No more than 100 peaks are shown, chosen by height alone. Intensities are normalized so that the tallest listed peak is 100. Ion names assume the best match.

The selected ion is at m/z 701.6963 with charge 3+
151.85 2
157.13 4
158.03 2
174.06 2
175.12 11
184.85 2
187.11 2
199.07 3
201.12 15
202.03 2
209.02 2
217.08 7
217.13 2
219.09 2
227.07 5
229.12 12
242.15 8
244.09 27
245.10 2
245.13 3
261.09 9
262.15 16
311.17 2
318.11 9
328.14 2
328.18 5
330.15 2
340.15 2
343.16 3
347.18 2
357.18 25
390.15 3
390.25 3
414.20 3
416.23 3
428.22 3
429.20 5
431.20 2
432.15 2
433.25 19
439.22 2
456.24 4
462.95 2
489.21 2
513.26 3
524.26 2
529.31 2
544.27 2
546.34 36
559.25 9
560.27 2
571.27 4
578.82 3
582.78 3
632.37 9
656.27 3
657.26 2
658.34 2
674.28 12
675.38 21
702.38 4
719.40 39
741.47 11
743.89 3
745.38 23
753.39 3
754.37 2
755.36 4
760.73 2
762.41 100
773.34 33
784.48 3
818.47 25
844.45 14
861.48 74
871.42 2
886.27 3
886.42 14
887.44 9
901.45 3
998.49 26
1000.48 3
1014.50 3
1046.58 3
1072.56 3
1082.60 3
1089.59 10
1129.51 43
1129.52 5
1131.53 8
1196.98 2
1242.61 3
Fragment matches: y1 = 175.12; y2 = 262.15; y3 = 433.25; y3^2+ = 217.13; y4 = 546.34; y5 = 675.38; y6 = 762.41; y7 = 861.48; y9 = 1089.59; b2 = 261.09; b3 = 318.11; b4 = 431.20; b5 = 559.25; b6 = 674.28; b9 = 1014.50; b10 = 1129.52; b11 = 1242.61; y3-17 = 416.23; y4-17 = 529.31; y6-17 = 745.38; y7-17 = 844.45; y9-17 = 1072.56; b6-18 = 656.27; b6-17 = 657.26; VS internal = 187.11; SE-18 internal = 199.07; DI-28 internal = 201.12; SE internal = 217.08; DI internal = 229.12; LQ internal = 242.15; QD internal = 244.09; QDV internal = 343.16; LQD internal = 357.18; GLQD internal = 414.20; EGLQ internal = 428.22; LQDV internal = 456.24; QD internal isotope = 245.10
Plausible peptides:
- MEGLQDVIQDIVSEIK[+43.0058]SR [0.90]
PTMs: carbamylation on K16 | Formula: C88H151N25O32S | Calculated monoisotopic mass: 2102.0678 Da | Mass error: -0.3 ppm | Matched intensity: 60% | Bond coverage: 14 of 17 | Taxon: Nematostella vectensis | Neutral mass: 2102.067 Da | Stretches of unproven order: M1-E2, V7-Q9

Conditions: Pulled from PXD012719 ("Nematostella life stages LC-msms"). Source organism: Nematostella vectensis. Proteolytic enzyme: trypsin. Source instrument: Q Exactive. Fragments with a clear isotope pattern were recalculated as singly charged ions.